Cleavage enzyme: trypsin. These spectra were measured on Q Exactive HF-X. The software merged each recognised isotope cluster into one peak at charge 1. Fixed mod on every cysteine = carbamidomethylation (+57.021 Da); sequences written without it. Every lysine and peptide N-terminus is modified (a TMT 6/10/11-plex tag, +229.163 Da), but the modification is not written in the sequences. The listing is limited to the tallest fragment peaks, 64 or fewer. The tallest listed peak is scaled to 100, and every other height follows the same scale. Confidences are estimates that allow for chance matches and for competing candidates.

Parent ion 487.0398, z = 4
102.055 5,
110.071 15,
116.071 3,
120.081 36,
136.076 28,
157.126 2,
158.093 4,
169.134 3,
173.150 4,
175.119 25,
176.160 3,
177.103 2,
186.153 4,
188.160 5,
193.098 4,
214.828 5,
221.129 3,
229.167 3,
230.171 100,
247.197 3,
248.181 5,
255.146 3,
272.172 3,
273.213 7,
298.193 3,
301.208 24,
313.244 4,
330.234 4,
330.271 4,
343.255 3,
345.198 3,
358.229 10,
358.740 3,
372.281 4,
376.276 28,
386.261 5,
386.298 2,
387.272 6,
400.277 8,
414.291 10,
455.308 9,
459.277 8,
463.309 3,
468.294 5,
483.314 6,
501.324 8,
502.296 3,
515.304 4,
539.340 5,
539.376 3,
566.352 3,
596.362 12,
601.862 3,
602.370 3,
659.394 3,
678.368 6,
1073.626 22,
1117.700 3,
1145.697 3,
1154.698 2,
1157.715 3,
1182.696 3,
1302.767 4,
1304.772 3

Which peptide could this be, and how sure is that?
ALSTGEKGFGYK
Conf.: 99%

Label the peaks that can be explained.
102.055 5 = imm(E),
110.071 15 = n/a,
116.071 3 = n/a,
120.081 36 = imm(F),
136.076 28 = imm(Y),
157.126 2 = n/a,
158.093 4 = n/a,
169.134 3 = n/a,
173.150 4 = n/a,
175.119 25 = n/a,
176.160 3 = n/a,
177.103 2 = n/a,
186.153 4 = n/a,
188.160 5 = n/a,
193.098 4 = n/a,
214.828 5 = n/a,
221.129 3 = n/a,
229.167 3 = n/a,
230.171 100 = intact tag,
247.197 3 = n/a,
248.181 5 = n/a,
255.146 3 = n/a,
272.172 3 = n/a,
273.213 7 = a1,
298.193 3 = n/a,
301.208 24 = b1,
313.244 4 = n/a,
330.234 4 = n/a,
330.271 4 = n/a,
343.255 3 = n/a,
345.198 3 = n/a,
358.229 10 = n/a,
358.740 3 = n/a,
372.281 4 = n/a,
376.276 28 = y1,
386.261 5 = n/a,
386.298 2 = a2,
387.272 6 = n/a,
400.277 8 = n/a,
414.291 10 = b2,
455.308 9 = n/a,
459.277 8 = n/a,
463.309 3 = n/a,
468.294 5 = n/a,
483.314 6 = b3-H2O,
501.324 8 = b3,
502.296 3 = n/a,
515.304 4 = n/a,
539.340 5 = y2,
539.376 3 = n/a,
566.352 3 = n/a,
596.362 12 = y3,
601.862 3 = b8 2+,
602.370 3 = b4,
659.394 3 = b5,
678.368 6 = n/a,
1073.626 22 = n/a,
1117.700 3 = a7,
1145.697 3 = b7,
1154.698 2 = n/a,
1157.715 3 = y6,
1182.696 3 = n/a,
1302.767 4 = n/a,
1304.772 3 = n/a

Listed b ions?
b1, b2, b3, b4, b5, b7 and b8.

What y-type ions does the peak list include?
y1, y2, y3 and y6.

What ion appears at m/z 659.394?
The signal at m/z 659.394 is annotated b5: the first 5 residues (ALSTG), charge 1+.